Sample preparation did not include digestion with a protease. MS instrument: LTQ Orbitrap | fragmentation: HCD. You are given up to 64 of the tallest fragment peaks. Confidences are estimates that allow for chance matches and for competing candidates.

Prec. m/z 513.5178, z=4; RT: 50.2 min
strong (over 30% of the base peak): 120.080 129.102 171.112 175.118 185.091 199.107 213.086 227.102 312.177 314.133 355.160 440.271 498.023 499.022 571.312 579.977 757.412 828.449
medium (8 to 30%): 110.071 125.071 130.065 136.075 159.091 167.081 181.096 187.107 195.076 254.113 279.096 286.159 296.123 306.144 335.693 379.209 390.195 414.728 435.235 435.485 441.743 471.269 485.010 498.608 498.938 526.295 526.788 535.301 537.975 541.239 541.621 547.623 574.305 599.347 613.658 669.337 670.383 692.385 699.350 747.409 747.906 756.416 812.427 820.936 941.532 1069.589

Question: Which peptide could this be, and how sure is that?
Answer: DPTPEQWKQIASVMKHR
Confidence: almost certain, 99%
Lower-ranked matches: -

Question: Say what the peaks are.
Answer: 110.071 is imm. H, 159.091 is imm. W, 171.112 is internal-PT-CO, 175.118 is y1, 181.096 is internal-PT-H2O, 185.091 is a2, 187.107 is internal-SV, 195.076 is b2-H2O, 199.107 is internal-PT, 213.086 is b2, 227.102 is internal-PE, 286.159 is y4²⁺, 296.123 is b3-H2O, 312.177 is y2, 314.133 is b3, 335.693 is y5²⁺, 355.160 is internal-PEQ, 379.209 is y6²⁺, 414.728 is y7²⁺, 435.235 is y14⁴⁺, 435.485 is y14⁴⁺+i, 440.271 is y3, 471.269 is y8²⁺, 526.295 is y9-H2O²⁺, 526.788 is y9-NH3²⁺, 535.301 is y9²⁺, 541.239 is internal-PEQW, 547.623 is y13³⁺, 571.312 is y4, 579.977 is y14³⁺, 599.347 is y10²⁺, 613.658 is y15³⁺, 669.337 is internal-PEQWK, 670.383 is y5, 692.385 is y11²⁺, 747.409 is y12-H2O²⁺, 747.906 is y12-NH3²⁺, 756.416 is y12²⁺, 757.412 is y6, 812.427 is y13-NH3²⁺, 820.936 is y13²⁺, 828.449 is y7, 941.532 is y8, 1069.589 is y9